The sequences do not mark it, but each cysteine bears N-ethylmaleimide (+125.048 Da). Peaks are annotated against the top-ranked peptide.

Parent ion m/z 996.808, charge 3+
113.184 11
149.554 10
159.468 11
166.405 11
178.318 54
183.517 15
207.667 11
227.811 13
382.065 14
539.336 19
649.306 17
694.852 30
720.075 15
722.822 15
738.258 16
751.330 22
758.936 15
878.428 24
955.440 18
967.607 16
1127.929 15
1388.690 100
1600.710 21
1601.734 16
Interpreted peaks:
878.428	y10
1388.690	y14
694.852	y14++
955.440	b9
649.306	b12++ +VNE
722.822	b13++ +M(ox)
751.330	b14++ +G
1600.710	b15 +V
ID: RPAGVTEEDVNEM(ox)GVPNWIFEGVGGGAGK 60%
Precursor neutral mass: 2987.402 Da

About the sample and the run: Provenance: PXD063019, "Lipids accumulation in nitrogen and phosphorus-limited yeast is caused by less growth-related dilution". Species listed for the study: Yarrowia lipolytica and Rhodotorula toruloides. Sample conditions: strain: IFO0880; material: cells; method: label-free data-dependent acquisition, Orbitrap Fusion Lumos. The proteins were cleaved with trypsin. Peptides were fragmented with HCD.